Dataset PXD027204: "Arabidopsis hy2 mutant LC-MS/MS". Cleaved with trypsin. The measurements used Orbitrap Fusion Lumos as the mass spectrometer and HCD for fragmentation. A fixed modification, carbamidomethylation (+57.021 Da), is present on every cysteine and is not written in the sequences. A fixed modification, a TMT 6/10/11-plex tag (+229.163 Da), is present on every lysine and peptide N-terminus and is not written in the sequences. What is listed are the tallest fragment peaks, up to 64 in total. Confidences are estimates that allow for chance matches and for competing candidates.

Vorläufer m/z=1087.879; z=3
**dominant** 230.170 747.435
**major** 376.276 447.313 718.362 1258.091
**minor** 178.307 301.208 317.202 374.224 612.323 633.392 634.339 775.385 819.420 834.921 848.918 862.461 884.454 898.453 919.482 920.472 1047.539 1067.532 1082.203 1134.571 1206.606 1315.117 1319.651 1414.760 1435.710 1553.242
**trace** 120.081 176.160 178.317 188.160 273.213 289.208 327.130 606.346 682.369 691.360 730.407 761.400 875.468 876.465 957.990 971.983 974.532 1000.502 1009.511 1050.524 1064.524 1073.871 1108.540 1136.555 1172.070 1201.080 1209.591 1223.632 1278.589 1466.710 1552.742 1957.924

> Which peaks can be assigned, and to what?
120.081: immonium F
230.170: cleaved tag
289.208: a1
317.202: b1
327.130: internal-PDN
374.224: b2
376.276: y1
447.313: y2
606.346: a4
612.323: b9^2
633.392: y3
634.339: b4
691.360: b5
718.362: b11^2
730.407: y4-NH3
747.435: y4
775.385: b12^2
819.420: b6
848.918: b13^2
862.461: y5
898.453: b14^2
919.482: y6
920.472: b7
971.983: b15^2
1000.502: b16^2
1047.539: y8
1064.524: b17^2
1067.532: b8
1082.203: precursor-NH3^3
1134.571: y9
1136.555: b19^2
1172.070: b20^2
1206.606: b9-NH3
1223.632: b9
1258.091: b22^2
1315.117: b23^2
1319.651: y11
1435.710: b11
1466.710: y12

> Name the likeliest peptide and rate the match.
SGPYGQTFRPDNFVFGQSGAGN[Deamidated]NWAK
Conf.: 99%